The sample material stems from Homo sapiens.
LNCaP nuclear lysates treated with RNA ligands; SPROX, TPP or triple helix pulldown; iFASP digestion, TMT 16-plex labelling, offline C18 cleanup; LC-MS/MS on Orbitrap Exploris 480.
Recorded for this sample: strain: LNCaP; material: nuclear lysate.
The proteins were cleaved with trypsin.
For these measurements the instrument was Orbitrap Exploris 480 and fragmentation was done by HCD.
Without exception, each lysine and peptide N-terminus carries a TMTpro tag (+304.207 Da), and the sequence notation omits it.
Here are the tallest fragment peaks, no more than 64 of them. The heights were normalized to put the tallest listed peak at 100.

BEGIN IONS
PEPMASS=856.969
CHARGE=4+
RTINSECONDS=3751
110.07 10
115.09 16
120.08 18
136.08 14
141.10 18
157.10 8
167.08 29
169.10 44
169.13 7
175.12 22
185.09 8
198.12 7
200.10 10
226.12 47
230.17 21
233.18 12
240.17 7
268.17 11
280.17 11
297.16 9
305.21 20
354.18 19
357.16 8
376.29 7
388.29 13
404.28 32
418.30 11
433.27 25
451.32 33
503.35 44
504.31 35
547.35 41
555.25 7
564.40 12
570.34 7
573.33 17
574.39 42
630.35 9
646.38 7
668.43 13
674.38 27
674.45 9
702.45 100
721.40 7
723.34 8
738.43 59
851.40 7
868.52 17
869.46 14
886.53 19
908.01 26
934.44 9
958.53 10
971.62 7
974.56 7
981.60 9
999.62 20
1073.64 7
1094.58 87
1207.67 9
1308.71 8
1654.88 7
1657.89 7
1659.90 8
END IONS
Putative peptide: VVAQPSLPAVPQQSGGPAQTLPQMPAGPQIR (confidence 0.90)
Molecular formula: C145[13C]7H251N41[15N]2O44S; Calculated mass: 3423.8621 Da; Intensity explained: 63%; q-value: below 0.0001; Protein match: Nuclear factor related to kappa-B-binding protein (NFRKB, Q6P4R8); Location: 807-837; Protein's organism: Homo sapiens; Observed mass: 3423.847 Da
Peak assignments: internal PA-CO = 141.10, internal PS-CO = 157.10, internal PS-H2O = 167.08, internal PA = 169.10, y1 = 175.12, internal PS = 185.09, internal QP-CO = 198.12, internal AQ = 200.10, internal QP = 226.12, internal PAV = 268.17, internal AQP = 297.16, tag ion = 305.21, internal PQQ = 354.18, internal PQM = 357.16, a1 = 376.29, b1 = 404.28, b2 = 503.35, internal PQQSGG = 555.25, y5 = 570.34, b3 = 574.39, a4 = 674.45, b4 = 702.45, y7-NH3 = 721.40, y7 = 738.43, b6-H2O = 868.52, y8 = 869.46, b6 = 886.53, a7 = 971.62, b7-H2O = 981.60, b7 = 999.62, y10 = 1094.58, y11 = 1207.67, y12 = 1308.71